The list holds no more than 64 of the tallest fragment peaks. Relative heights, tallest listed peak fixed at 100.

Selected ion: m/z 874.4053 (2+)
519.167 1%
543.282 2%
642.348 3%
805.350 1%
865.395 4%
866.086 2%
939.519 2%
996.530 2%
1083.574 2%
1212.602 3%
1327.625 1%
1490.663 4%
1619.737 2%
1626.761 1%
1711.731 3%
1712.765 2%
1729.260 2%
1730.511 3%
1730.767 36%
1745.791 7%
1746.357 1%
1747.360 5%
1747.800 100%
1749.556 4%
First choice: QEYDESGPSIVHRKC 90%
Modified residues: none; Formula: C73H114N22O26S; Precursor mass error: -2.0 ppm; Intensity explained: 64%; Neutral mass: 1746.796 Da; Residues the ladder does not order: E2-Y3, P8-I10, H12-K14
Annotated peaks:
1747.800  precursor
865.395  precursor-H2O²⁺
642.348  y5
1212.602  y11
996.530  y9
1619.737  y14
543.282  y4
1083.574  y10
939.519  y8
1626.761  b14
1327.625  y12
519.167  b4-NH3

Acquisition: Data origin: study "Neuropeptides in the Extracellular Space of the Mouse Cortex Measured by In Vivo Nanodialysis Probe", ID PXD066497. Organism(s): Mus musculus. Neuropeptides in the extracellular space of mouse primary somatosensory cortex were sampled in vivo with a membrane-free silicon nanodialysis probe and analysed by LC-MS (DDA-PASEF discovery, PRM-PASEF targeted). Somatosensory cortex tissue extracts were analysed by DDA to build a spectral library and to compare peptides with local mRNA expression. Which protease was used? None; the peptides were measured undigested. Instrument: timsTOF Pro.